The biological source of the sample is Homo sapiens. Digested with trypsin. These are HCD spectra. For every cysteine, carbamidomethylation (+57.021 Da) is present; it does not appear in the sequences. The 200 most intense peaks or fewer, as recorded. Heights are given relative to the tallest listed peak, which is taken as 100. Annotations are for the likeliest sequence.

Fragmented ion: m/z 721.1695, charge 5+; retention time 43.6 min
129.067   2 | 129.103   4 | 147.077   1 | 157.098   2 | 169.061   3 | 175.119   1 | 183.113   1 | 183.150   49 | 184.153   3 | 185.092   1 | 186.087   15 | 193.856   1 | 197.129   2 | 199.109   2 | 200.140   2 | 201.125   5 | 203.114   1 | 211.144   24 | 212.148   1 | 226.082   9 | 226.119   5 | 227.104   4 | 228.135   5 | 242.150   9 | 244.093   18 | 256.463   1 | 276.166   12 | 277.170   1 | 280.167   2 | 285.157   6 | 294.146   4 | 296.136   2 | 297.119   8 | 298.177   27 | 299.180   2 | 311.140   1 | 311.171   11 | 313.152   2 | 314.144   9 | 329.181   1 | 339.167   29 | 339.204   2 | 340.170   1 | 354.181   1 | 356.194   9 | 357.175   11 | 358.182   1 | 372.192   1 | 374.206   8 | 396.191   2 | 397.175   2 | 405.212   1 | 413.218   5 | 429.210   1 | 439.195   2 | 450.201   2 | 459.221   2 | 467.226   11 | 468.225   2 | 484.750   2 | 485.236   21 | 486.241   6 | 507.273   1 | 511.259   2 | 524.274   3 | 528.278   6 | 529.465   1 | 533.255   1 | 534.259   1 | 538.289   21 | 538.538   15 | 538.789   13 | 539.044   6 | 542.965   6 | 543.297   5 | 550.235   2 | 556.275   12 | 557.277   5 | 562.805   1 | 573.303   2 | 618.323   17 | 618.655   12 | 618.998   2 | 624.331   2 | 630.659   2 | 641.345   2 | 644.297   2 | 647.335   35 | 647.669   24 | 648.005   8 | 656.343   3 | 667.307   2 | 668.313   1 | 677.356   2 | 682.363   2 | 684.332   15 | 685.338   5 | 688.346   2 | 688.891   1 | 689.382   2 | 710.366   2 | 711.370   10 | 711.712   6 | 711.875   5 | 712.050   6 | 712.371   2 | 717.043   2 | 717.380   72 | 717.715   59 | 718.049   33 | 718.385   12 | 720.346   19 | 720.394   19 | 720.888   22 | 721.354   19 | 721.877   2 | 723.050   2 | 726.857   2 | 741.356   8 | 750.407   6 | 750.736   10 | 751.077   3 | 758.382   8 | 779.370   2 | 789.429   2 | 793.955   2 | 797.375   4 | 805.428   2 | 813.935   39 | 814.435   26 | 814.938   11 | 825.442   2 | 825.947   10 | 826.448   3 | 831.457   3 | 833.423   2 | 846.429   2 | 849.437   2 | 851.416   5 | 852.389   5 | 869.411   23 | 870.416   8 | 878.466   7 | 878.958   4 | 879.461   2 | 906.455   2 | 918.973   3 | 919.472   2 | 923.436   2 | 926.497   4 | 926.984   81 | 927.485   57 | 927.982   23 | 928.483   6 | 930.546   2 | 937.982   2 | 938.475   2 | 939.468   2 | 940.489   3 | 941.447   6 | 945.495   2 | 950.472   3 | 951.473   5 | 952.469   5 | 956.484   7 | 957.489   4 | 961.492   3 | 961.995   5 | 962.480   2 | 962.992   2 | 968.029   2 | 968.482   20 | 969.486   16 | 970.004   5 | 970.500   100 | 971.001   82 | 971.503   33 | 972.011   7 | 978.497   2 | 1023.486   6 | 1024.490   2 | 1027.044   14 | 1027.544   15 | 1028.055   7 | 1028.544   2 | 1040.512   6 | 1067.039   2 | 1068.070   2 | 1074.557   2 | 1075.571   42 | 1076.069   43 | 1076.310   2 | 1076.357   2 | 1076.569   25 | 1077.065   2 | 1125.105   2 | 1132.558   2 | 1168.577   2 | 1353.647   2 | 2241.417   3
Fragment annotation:
m/z 129.103: int. GV-CO
m/z 157.098: int. GV
m/z 175.119: y1
m/z 183.113: int. IS-H2O
m/z 183.150: int. PI-CO
m/z 184.153: int. PI-CO isotope
m/z 185.092: int. SP
m/z 186.087: int. QG
m/z 197.129: int. VP
m/z 199.109: int. PE-CO
m/z 200.140: int. NL-CO
m/z 201.125: int. IS
m/z 211.144: int. PI
m/z 212.148: int. PI isotope
m/z 226.082: b2-H2O
m/z 226.119: int. QP
m/z 227.104: int. PE
m/z 228.135: int. NL
m/z 242.150: int. LQ
m/z 244.093: b2
m/z 276.166: y2
m/z 277.170: y2 isotope
m/z 280.167: int. PIS-H2O
m/z 285.157: int. GVQ
m/z 298.177: int. PIS
m/z 299.180: int. PIS isotope
m/z 313.152: int. PQS
m/z 314.144: int. QGQ
m/z 329.181: a3
m/z 339.167: b3-H2O
m/z 339.204: int. LQP
m/z 340.170: b3-H2O isotope
m/z 356.194: int. NLQ
m/z 357.175: b3
m/z 358.182: b3 isotope
m/z 405.212: y3
m/z 413.218: int. VQGQ
m/z 467.226: b4-H2O
m/z 468.225: b4-H2O isotope
m/z 485.236: b4
m/z 486.241: b4 isotope
m/z 524.274: int. PISPE
m/z 542.965: y13 3+
m/z 543.297: y13 3+ isotope
m/z 556.275: int. PQSSGV
m/z 557.277: int. PQSSGV isotope
m/z 618.323: y15 3+
m/z 618.655: y15 3+ isotope
m/z 647.335: y16 3+
m/z 647.669: y16 3+ isotope
m/z 648.005: y16 3+ 2nd isotope
m/z 717.380: y18 3+
m/z 717.715: y18 3+ isotope
m/z 718.049: y18 3+ 2nd isotope
m/z 718.385: y18 3+ 3rd isotope
m/z 750.407: y19 3+
m/z 750.736: y19 3+ isotope
m/z 779.370: b7-H2O
m/z 797.375: b7
m/z 805.428: y13-NH3 2+
m/z 813.935: y13 2+
m/z 814.435: y13 2+ isotope
m/z 814.938: y13 2+ 2nd isotope
m/z 878.466: y14 2+
m/z 923.436: b9-H2O
m/z 926.984: y15 2+
m/z 927.485: y15 2+ isotope
m/z 927.982: y15 2+ 2nd isotope
m/z 928.483: y15 2+ 3rd isotope
m/z 941.447: b9
m/z 961.492: y16-H2O 2+
m/z 961.995: y16-NH3 2+
m/z 970.500: y16 2+
m/z 971.001: y16 2+ isotope
m/z 971.503: y16 2+ 2nd isotope
m/z 972.011: y16 2+ 3rd isotope
m/z 1023.486: b10-NH3
m/z 1024.490: b10-NH3 isotope
m/z 1027.044: y17 2+
m/z 1027.544: y17 2+ isotope
m/z 1028.055: y17 2+ 2nd isotope
m/z 1040.512: b10
m/z 1075.571: y18 2+
m/z 1076.069: y18 2+ isotope
m/z 1076.569: y18 2+ 2nd isotope
m/z 1077.065: y18 2+ 3rd isotope
m/z 1125.105: y19 2+
m/z 1132.558: y9
m/z 1353.647: b13
Matches: {"ENLQPQSSGVQGQVPISPEPLQRPEMLKEETR": "90%"}
PTMs: none; Formula: C153H253N45O53S; Cleavages seen: 17 of 31; Protein's organism: Homo sapiens; Precursor neutral mass: 3600.811 Da; Stretches of unproven order: E1-N2, P5-S7, S8-G9, Q11-Q13, P20-R23, P24-E29